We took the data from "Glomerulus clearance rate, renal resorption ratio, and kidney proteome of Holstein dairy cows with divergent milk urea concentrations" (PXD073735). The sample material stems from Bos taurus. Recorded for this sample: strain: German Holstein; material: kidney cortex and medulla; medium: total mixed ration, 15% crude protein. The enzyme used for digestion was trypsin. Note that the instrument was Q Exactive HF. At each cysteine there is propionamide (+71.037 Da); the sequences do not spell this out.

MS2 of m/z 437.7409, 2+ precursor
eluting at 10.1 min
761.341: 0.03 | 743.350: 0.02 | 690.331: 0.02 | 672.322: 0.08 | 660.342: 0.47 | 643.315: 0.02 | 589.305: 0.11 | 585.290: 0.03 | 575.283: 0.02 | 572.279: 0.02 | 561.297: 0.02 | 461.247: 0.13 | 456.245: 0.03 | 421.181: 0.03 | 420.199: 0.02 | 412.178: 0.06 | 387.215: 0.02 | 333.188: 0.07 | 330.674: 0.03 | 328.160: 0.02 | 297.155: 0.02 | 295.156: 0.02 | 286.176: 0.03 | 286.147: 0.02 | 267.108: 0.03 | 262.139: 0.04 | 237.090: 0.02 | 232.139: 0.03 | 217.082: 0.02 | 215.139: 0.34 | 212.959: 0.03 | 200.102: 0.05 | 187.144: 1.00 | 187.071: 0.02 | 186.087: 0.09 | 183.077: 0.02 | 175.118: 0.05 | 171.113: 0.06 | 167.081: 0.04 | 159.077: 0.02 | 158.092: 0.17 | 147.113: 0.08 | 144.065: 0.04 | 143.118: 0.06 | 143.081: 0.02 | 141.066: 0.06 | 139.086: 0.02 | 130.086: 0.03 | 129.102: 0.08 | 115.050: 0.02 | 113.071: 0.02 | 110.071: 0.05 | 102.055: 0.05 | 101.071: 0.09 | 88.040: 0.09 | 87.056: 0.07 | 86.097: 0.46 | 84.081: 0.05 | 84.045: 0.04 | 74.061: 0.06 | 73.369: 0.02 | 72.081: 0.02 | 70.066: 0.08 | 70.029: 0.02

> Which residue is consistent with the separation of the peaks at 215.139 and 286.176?
It works out to 71.037, which fits alanine (A) (residue mass 71.037).

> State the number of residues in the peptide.
8 amino acid residues.

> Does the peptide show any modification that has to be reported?
No reportable modification.

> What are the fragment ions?
175.118 is y1 | 232.139 is y2 | 333.188 is y3 | 461.247 is y4 | 589.305 is y5 | 295.156 is y5^2+ | 660.342 is y6 | 330.674 is y6^2+ | 387.215 is y7^2+ | 215.139 is b2 | 286.176 is b3 | 158.092 is y1-NH3 | 572.279 is y5-NH3 | 643.315 is y6-NH3 | 74.061 is a1 | 187.144 is a2 | 141.066 is int(TG-H2O) | 159.077 is int(TG) | 200.102 is int(AQ) | 328.160 is int(AQQ) | 84.045 is immonium Q-NH3 | 86.097 is immonium L/I | 101.071 is immonium Q

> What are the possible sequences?
1) TLAQQTGR: 0.99

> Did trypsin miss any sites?
Missed sites: 0.

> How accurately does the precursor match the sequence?
A theoretical m/z of 437.7407 puts the error at +0.5 ppm.

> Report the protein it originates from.
sn-1-specific diacylglycerol lipase ABHD11 (ABHD11, Q3SZ73), residues 76 to 83.